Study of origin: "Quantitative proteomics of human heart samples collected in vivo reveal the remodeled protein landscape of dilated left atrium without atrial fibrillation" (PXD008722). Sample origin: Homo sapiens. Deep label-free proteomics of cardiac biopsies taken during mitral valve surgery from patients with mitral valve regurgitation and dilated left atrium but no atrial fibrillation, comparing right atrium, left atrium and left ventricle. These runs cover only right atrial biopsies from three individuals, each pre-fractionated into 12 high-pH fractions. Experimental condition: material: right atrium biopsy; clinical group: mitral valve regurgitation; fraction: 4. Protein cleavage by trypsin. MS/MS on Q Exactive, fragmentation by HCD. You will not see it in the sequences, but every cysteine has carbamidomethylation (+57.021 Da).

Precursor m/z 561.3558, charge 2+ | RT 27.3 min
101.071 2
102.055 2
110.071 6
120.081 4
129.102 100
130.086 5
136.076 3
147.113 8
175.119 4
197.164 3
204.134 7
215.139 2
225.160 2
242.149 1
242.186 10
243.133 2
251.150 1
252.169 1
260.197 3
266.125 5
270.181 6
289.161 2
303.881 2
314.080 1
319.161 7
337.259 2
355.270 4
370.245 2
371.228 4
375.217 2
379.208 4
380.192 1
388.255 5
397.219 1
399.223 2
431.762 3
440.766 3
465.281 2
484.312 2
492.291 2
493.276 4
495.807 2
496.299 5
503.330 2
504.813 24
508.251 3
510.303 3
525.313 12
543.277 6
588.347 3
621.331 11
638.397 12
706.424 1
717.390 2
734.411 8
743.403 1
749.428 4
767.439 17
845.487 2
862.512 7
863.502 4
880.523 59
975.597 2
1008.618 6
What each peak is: Q immonium (101.071); E immonium (102.055); H immonium (110.071); y1-H2O (129.102); y1-NH3 (130.086); y1 (147.113); int(LE-CO) (215.139); b2-NH3 (225.160); int(QL) (242.149); b2 (242.186); int(LE) (243.133); int(LH) (251.150); y2 (260.197); int(HQ) (266.125); b3-H2O (337.259); b3 (355.270); y3-H2O (370.245); y3-NH3 (371.228); y6-H2O++ (375.217); int(LHQ) (379.208); int(ELH) (380.192); y3 (388.255); b7++ (431.762); y7++ (440.766); b4 (484.312); int(LHQL) (492.291); int(LELH) (493.276); y8-H2O++ (495.807); y8-NH3++ (496.299); y8++ (504.813); int(ELHQ) (508.251); y4 (525.313); y5 (638.397); y6-H2O (749.428); y6 (767.439); b7-NH3 (845.487); b7 (862.512); y7-NH3 (863.502); y7 (880.523); b8 (975.597); y8 (1008.618)
Leading candidate: IKLELHQLK 99%
Modified residues: none
Chemical formula: C52H92N14O13
Precursor error: +0.2 ppm
Explained intensity: 81%
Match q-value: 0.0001
Neutral mass: 1120.697 Da
Residues whose order the peaks leave open: none